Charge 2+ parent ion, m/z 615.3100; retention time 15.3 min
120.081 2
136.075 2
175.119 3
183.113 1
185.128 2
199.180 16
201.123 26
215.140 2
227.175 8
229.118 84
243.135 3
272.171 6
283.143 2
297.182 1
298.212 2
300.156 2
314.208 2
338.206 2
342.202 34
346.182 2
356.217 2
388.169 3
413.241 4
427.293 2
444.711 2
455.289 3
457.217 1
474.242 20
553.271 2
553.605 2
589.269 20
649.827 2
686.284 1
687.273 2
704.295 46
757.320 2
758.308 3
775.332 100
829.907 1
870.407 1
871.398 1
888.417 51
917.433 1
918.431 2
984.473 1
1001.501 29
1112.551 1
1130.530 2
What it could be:
#1 VEIIAN[Deamidated]DQGNR [good]
#2 VEILAN[Deamidated]DQGNR [speculative]
Leucine and isoleucine cannot be told apart here.
Modified residues: deamidation on N6; Monoisotopic mass: 1228.6048 Da; Share of listed intensity explained: 95%; Cleavages seen: 8 of 10; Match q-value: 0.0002
Ions assigned (best match): y7 775.33; b2 229.12; y8 888.42; y6 704.30; b3 342.20; y9 1001.50; a2 201.12; y4 474.24; y5 589.27; II-CO internal 199.18; II internal 227.18; IIAN[Deamidated] internal 413.24; y1 175.12; EI internal 243.14; y7-NH3 758.31; b4 455.29; y7²⁺ 388.17; y6-NH3 687.27; EI-CO internal 215.14; IA internal 185.13; IAN[Deamidated] internal 300.16; a3 314.21; EII internal 356.22; y7-H2O 757.32; y3 346.18; y8²⁺ 444.71; EII-H2O internal 338.21; IIA internal 298.21; a4 427.29; y8-H2O 870.41; y8-NH3 871.40; y6-H2O 686.28; y4-NH3 457.22; y9-NH3 984.47

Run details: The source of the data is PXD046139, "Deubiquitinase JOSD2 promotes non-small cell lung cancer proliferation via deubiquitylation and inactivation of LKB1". Sample source (organism): Homo sapiens. The sample: material: cell lysate affinity pull-down. The protease here was trypsin. Fragmentation by HCD; spectra measured on Q Exactive Plus.